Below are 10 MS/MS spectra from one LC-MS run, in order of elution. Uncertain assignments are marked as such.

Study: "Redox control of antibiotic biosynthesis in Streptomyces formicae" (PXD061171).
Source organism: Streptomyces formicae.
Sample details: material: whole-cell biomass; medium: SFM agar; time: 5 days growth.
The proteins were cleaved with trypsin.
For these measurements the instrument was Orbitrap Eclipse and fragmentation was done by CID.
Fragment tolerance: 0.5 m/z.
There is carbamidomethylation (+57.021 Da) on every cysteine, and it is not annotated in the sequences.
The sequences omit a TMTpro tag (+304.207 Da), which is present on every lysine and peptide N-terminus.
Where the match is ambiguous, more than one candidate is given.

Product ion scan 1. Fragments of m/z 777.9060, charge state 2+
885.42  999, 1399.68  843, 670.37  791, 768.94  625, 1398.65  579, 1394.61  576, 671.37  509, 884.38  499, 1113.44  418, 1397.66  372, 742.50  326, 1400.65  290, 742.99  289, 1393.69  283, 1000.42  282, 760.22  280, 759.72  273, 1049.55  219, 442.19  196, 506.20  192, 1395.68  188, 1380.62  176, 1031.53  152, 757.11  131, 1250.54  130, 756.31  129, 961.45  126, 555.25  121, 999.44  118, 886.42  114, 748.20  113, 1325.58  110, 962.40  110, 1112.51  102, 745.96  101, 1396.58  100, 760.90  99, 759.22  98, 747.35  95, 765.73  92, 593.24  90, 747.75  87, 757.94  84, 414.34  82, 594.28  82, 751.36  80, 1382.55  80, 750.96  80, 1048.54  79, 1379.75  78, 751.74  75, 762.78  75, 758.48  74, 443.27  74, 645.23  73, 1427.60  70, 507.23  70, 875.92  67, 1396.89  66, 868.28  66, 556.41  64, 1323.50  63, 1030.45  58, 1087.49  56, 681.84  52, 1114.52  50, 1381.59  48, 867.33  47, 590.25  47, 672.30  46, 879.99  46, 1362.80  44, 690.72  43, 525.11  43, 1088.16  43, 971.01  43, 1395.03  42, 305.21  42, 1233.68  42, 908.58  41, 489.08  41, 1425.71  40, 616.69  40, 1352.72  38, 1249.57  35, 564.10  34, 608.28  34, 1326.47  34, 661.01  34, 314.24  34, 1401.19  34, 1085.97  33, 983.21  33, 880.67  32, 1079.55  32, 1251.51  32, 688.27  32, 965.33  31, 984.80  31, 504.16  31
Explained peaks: 305.21 -> y2-NH3, 414.34 -> a1, 442.19 -> b1, 443.27 -> b1 isotope, 506.20 -> y4, 507.23 -> y4 isotope, 555.25 -> b2, 593.24 -> y5, 670.37 -> b3, 756.31 -> y6, 867.33 -> y7-NH3, 884.38 -> y7, 961.45 -> b5, 999.44 -> y8, 1030.45 -> b6-H2O, 1031.53 -> b6-NH3, 1048.54 -> b6, 1112.51 -> y9, 1379.75 -> b9
Call: HLDQYSPSFR with an M+1 precursor - probable, 95%
Calculated mass: 1552.7959 Da | Protein's organism: Streptomyces formicae | Order not shown by the fragments: P7-F9

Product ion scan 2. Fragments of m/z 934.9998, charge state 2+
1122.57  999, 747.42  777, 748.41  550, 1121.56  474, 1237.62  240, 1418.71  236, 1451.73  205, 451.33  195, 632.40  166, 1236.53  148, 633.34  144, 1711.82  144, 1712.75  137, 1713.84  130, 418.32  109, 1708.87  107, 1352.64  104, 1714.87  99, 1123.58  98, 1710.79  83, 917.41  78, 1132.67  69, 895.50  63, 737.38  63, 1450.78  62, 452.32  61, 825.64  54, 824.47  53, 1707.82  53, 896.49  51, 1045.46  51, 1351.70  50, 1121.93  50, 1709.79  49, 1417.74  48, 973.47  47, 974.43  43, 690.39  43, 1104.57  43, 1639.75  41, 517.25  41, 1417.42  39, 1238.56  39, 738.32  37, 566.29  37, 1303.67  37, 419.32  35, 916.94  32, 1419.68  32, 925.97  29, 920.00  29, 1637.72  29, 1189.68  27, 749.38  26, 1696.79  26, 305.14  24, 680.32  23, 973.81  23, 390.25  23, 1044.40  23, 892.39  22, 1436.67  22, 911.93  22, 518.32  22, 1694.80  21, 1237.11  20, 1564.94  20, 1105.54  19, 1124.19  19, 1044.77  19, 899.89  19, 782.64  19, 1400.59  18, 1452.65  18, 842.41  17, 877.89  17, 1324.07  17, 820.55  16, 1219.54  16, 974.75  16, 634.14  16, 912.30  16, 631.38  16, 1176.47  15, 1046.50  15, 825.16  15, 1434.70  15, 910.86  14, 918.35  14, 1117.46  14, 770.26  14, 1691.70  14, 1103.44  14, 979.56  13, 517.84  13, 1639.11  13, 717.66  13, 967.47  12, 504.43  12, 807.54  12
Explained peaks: 390.25 -> a1, 418.32 -> b1, 419.32 -> b1 isotope, 451.33 -> y1, 452.32 -> y1 isotope, 517.25 -> b2, 566.29 -> y2, 632.40 -> b3, 680.32 -> y3, 737.38 -> y4, 738.32 -> y4 isotope, 747.42 -> b4, 824.47 -> y5, 895.50 -> y6, 973.47 -> b6, 1104.57 -> y8-NH3, 1105.54 -> y8-NH3 isotope, 1121.56 -> y8, 1236.53 -> y9, 1351.70 -> y10, 1417.74 -> b11, 1450.78 -> y11
Call: IVDDPEASGNDK with an M+1 precursor - confident, 99%
Calculated mass: 1866.9820 Da | Protein's organism: Streptomyces formicae | Order not shown by the fragments: P5-E6

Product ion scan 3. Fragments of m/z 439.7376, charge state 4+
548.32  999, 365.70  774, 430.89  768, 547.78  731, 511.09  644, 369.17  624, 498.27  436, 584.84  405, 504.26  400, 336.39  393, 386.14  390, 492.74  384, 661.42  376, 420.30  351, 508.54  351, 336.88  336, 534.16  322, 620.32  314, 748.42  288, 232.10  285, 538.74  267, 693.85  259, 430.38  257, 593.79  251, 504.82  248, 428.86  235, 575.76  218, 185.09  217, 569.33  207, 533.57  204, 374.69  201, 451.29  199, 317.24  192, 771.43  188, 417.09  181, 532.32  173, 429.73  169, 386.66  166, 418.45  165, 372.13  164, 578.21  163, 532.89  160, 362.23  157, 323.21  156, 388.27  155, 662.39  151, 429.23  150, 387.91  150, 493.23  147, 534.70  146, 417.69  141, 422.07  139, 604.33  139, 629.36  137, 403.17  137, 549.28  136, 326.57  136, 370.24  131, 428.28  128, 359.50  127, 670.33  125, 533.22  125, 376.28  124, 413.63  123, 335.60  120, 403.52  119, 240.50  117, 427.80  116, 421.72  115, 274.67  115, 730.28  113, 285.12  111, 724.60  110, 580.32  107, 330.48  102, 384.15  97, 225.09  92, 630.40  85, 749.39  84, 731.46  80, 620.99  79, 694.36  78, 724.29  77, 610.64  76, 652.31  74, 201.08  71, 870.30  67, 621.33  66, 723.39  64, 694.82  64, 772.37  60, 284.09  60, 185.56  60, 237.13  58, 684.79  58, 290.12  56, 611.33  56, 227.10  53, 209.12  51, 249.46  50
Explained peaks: 232.10 -> y2, 335.60 -> y6^2+, 336.88 -> y9^3+, 362.23 -> b1, 365.70 -> y10^3+, 369.17 -> y3, 370.24 -> y3 isotope, 386.14 -> y7^2+, 492.74 -> b6^2+, 498.27 -> y4, 504.26 -> y9^2+, 547.78 -> y10^2+, 548.32 -> b2, 549.28 -> b2 isotope, 569.33 -> y5, 584.84 -> b8-H2O^2+, 593.79 -> b8^2+, 604.33 -> y11^2+, 620.32 -> b9-H2O^2+, 629.36 -> b9^2+, 652.31 -> y6-H2O, 661.42 -> b3, 662.39 -> b3 isotope, 670.33 -> y6, 693.85 -> b10^2+, 748.42 -> b4, 749.39 -> b4 isotope, 771.43 -> y7, 772.37 -> y7 isotope, 870.30 -> y8
Call: GWLSHVTTAEHGR with an M+1 precursor - confident, 99%
Calculated mass: 1753.9185 Da | Protein's organism: Streptomyces formicae | Order not shown by the fragments: G12-R13

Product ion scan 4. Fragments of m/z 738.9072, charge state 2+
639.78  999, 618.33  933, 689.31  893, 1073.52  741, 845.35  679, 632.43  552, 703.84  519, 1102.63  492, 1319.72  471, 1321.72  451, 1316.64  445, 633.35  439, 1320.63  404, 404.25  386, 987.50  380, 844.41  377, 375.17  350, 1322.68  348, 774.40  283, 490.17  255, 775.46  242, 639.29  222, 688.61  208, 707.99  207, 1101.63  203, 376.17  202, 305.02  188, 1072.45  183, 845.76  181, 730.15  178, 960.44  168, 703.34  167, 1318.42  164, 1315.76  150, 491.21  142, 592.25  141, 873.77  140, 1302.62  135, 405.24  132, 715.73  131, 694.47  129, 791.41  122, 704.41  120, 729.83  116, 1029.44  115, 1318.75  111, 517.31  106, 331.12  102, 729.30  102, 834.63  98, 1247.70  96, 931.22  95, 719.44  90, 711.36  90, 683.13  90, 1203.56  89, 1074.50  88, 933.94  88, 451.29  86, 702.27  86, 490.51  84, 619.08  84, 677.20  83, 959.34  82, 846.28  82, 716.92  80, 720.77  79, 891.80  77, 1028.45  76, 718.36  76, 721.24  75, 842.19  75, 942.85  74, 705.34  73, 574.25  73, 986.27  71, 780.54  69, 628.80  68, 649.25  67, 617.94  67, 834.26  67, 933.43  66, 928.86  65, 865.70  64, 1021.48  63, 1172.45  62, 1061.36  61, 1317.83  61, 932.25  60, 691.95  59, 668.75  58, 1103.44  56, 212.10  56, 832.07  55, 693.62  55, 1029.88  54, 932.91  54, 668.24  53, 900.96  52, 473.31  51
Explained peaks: 375.17 -> y3, 404.25 -> b1, 405.24 -> b1 isotope, 473.31 -> y4-NH3, 490.17 -> y4, 517.31 -> b2, 632.43 -> b3, 702.27 -> y6, 703.34 -> b4, 729.30 -> precursor-H2O^2+, 774.40 -> b5, 844.41 -> y8, 959.34 -> y9, 1072.45 -> y10, 1101.63 -> b8
Call: VLDAAPDDTVR with an M+1 precursor - likely, 75%

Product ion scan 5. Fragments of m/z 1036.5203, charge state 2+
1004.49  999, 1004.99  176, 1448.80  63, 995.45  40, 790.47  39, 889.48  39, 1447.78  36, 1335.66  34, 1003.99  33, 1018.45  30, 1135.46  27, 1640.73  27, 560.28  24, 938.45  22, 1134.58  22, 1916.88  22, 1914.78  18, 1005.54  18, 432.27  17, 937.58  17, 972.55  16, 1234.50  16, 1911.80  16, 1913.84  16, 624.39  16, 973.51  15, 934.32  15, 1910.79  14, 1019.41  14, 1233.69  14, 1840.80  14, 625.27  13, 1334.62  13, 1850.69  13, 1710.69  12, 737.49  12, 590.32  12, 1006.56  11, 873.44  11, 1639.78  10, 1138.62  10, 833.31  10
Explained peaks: 432.27 -> y4, 624.39 -> b3, 937.58 -> b6, 1018.45 -> y10-NH3, 1019.41 -> y10-NH3 isotope, 1134.58 -> y11, 1447.78 -> y14
Call: GM(ox)DITVVTTATNDAEGR with an M+1 precursor - probable, 90%
Calculated mass: 2070.0224 Da | Protein's organism: Streptomyces formicae | Order not shown by the fragments: G1-D3, I4-V6, V7-D13, A14-R17

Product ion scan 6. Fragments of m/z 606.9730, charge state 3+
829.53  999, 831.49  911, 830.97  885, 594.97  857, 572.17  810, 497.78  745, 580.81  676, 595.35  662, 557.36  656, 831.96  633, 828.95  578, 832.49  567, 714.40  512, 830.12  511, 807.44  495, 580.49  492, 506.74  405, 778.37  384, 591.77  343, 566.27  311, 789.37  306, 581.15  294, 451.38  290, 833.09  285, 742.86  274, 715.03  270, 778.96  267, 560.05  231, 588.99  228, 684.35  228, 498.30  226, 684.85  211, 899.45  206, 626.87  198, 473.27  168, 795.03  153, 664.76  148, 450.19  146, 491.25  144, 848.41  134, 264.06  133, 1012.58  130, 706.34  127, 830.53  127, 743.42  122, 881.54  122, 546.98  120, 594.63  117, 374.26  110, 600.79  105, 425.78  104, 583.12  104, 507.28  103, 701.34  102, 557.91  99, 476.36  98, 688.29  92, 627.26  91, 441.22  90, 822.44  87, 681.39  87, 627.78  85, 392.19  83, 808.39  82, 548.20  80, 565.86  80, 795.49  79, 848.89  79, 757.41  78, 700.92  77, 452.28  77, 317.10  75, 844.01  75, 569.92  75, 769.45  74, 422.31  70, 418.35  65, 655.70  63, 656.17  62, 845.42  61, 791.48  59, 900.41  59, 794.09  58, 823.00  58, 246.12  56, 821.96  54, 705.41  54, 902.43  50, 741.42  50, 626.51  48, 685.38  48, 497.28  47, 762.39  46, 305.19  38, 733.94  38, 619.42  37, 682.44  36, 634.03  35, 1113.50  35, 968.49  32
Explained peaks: 246.12 -> y3-H2O, 264.06 -> y3, 317.10 -> y4-H2O, 374.26 -> y5-H2O, 392.19 -> y5, 473.27 -> y6-H2O, 491.25 -> y6, 557.36 -> b8^2+, 591.77 -> b9-H2O^2+, 600.79 -> b9^2+, 619.42 -> y7, 626.51 -> b3, 664.76 -> b10^2+, 706.34 -> y8, 714.40 -> b11^2+, 741.42 -> b4, 742.86 -> b12^2+, 778.37 -> b13^2+, 807.44 -> y9, 808.39 -> y9 isotope, 828.95 -> b14^2+, 899.45 -> b6, 900.41 -> b6 isotope, 1012.58 -> b7, 1113.50 -> b8
Call: FSSDGTITSQVGATGS - probable, 90%
Calculated mass: 1817.8968 Da | Protein's organism: Streptomyces formicae | Order not shown by the fragments: F1-S3, G5-T6, G15-S16

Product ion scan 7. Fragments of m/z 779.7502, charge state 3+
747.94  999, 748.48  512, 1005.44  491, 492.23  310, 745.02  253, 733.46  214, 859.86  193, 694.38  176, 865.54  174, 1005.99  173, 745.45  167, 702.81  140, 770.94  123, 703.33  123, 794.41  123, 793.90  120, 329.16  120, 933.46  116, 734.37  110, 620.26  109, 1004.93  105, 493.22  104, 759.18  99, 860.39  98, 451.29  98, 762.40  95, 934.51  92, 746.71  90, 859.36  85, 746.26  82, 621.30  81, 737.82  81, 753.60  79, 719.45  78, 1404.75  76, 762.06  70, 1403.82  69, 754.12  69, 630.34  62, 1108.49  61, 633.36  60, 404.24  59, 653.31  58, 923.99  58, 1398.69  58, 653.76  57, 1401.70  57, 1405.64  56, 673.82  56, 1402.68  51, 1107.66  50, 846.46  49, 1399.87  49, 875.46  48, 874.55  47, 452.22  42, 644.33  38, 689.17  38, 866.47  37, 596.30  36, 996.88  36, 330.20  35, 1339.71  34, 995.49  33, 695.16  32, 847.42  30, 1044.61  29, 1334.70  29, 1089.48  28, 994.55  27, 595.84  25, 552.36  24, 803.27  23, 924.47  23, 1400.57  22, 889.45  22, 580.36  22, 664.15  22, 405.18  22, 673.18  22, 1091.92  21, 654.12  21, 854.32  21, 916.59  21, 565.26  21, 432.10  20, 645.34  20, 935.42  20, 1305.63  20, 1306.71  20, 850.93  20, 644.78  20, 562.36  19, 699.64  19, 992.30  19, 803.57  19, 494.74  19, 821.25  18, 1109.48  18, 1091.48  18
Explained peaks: 329.16 -> y3, 404.24 -> b1, 405.18 -> b1 isotope, 492.23 -> y4, 493.22 -> y4 isotope, 562.36 -> b3, 595.84 -> b9^2+, 620.26 -> y5, 633.36 -> b4, 653.31 -> b10^2+, 702.81 -> b11^2+, 733.46 -> y6, 734.37 -> y6 isotope, 737.82 -> b12-H2O^2+ or b12-NH3^2+, 746.71 -> b12^2+, 793.90 -> b13-H2O^2+, 846.46 -> y7, 847.42 -> y7 isotope, 859.86 -> b14^2+, 874.55 -> b6, 933.46 -> y8, 1005.44 -> b16^2+, 1305.63 -> b10, 1306.71 -> b10 isotope, 1404.75 -> b11, 1405.64 -> b11 isotope
Call: VSAALQNDSDVSILQYPGR - probable, 90%
Calculated mass: 2336.2297 Da | Protein's organism: Streptomyces formicae | Order not shown by the fragments: S2-A3, L5-Q6, N7-S9, P17-R19

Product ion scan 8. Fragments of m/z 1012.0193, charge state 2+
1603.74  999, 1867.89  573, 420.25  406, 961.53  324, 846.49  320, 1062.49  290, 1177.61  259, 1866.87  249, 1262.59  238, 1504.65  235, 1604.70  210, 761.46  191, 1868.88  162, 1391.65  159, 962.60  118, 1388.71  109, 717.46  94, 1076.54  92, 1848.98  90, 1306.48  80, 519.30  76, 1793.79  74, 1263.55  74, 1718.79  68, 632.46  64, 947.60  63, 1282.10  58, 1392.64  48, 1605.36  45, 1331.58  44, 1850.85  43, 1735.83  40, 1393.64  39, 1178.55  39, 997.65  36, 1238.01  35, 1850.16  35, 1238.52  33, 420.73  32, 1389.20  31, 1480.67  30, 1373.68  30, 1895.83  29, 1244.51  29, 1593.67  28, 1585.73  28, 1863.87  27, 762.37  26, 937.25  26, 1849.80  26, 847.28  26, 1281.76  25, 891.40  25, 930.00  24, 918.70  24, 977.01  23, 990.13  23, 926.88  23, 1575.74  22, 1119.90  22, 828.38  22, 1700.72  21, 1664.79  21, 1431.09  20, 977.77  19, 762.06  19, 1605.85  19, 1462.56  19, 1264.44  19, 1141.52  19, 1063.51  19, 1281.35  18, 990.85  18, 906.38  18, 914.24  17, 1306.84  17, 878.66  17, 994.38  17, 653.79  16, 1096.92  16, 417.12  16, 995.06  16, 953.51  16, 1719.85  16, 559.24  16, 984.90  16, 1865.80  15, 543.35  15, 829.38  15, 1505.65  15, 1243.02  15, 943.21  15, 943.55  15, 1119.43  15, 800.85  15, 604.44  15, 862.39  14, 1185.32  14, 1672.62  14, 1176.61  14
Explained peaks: 420.25 -> b1, 519.30 -> b2, 543.35 -> y5, 632.46 -> b3, 717.46 -> y7, 761.46 -> b4, 828.38 -> y8-H2O, 846.49 -> y8, 947.60 -> b5, 961.53 -> y9, 962.60 -> y9 isotope, 1062.49 -> b6, 1063.51 -> b6 isotope, 1076.54 -> y10, 1177.61 -> b7, 1178.55 -> b7 isotope, 1244.51 -> y11-H2O, 1262.59 -> y11, 1263.55 -> y11 isotope, 1306.48 -> b8, 1373.68 -> y12-H2O, 1391.65 -> y12, 1392.64 -> y12 isotope, 1393.64 -> b9, 1480.67 -> b10, 1504.65 -> y13, 1505.65 -> y13 isotope, 1575.74 -> b11-H2O, 1585.73 -> y14-H2O, 1593.67 -> b11, 1603.74 -> y14, 1604.70 -> y14 isotope, 1664.79 -> b12, 1718.79 -> b13-NH3, 1719.85 -> b13-NH3 isotope, 1735.83 -> b13, 1848.98 -> b14, 1849.80 -> b14 isotope
Call: N(deam)VLEWDDESSLAALR - confident, 99%
Calculated mass: 2022.0230 Da | Protein's organism: Streptomyces formicae | Order not shown by the fragments: none

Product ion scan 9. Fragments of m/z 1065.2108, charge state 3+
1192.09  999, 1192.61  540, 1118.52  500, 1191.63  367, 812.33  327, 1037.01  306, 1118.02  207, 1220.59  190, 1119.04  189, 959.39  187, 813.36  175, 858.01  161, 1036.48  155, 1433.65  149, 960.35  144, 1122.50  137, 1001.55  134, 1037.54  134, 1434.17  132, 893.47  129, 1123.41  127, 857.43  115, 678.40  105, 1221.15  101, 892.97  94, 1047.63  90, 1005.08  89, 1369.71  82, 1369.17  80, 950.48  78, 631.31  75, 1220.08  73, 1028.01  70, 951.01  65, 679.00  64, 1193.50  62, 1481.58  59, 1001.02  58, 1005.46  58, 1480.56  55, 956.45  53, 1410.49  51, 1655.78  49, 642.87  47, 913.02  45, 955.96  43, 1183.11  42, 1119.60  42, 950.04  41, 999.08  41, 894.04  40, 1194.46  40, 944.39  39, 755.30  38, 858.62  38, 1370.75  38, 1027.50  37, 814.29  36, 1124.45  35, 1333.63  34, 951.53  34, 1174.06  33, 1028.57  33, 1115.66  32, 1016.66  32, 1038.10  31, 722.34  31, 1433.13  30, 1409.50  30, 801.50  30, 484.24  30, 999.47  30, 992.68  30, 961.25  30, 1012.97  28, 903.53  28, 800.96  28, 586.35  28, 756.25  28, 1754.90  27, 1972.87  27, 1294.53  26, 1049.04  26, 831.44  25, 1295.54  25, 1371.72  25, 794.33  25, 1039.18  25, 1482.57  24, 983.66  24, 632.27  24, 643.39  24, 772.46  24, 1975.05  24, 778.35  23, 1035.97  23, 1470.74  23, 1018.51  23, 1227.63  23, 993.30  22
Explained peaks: 678.40 -> b7^2+, 755.30 -> y6, 794.33 -> y7-H2O, 812.33 -> y7, 813.36 -> y7 isotope, 857.43 -> b11^2+, 893.47 -> b12^2+, 950.48 -> b13^2+, 959.39 -> y8, 960.35 -> y8 isotope, 1001.55 -> b14^2+, 1037.01 -> b15^2+, 1118.52 -> b16^2+, 1122.50 -> y9, 1192.09 -> b17^2+, 1220.59 -> b18^2+, 1294.53 -> y11, 1295.54 -> y11 isotope, 1369.17 -> b21^2+, 1409.50 -> y12, 1433.65 -> b22^2+, 1480.56 -> y13, 1481.58 -> y13 isotope
Call: KAEAYLASTGIADTAYFGPEAEFY - confident, 99%
Calculated mass: 3192.6152 Da | Order not shown by the fragments: K1-A7, S8-I11, P19-A21, F23-Y24

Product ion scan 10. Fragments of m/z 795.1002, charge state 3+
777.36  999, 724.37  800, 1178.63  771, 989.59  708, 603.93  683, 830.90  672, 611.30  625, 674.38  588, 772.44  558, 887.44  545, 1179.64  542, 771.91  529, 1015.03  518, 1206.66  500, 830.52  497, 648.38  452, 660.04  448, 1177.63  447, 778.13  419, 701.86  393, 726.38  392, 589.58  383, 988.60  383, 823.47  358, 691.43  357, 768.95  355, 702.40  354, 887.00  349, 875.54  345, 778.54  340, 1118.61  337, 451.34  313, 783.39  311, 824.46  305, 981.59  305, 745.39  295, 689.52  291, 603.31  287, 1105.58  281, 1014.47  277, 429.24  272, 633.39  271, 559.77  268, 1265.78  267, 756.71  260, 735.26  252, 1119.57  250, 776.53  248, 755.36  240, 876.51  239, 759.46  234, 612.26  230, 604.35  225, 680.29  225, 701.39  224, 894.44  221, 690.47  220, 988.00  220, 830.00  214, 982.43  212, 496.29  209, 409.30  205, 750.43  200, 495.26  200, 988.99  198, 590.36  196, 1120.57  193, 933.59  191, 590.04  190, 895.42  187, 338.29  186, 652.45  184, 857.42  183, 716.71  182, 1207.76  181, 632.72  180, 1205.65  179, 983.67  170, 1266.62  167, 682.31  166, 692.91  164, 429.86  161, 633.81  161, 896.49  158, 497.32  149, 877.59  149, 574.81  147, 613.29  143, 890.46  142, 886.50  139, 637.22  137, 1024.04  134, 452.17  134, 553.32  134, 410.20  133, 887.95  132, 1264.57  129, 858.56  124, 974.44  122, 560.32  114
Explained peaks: 338.29 -> y2, 409.30 -> y3, 496.29 -> y4, 589.58 -> y11^2+, 603.31 -> b10^2+, 611.30 -> y5, 612.26 -> y5 isotope, 689.52 -> b4, 701.86 -> b12^2+, 724.37 -> y6, 745.39 -> b13^2+ or y15-H2O^2+, 776.53 -> b5, 823.47 -> y7, 830.00 -> b15^2+, 875.54 -> b6, 887.00 -> b16^2+, 894.44 -> y8, 981.59 -> y9, 982.43 -> y9 isotope, 989.59 -> b8, 1118.61 -> b9, 1119.57 -> b9 isotope, 1177.63 -> y11, 1205.65 -> b10, 1264.57 -> y12
Call: LSALSVGGESPVSAVLDSAYR with an M+1 precursor - confident, 99%
Calculated mass: 2381.2763 Da | Protein's organism: Streptomyces formicae | Order not shown by the fragments: L1-L4, P11-V12, Y20-R21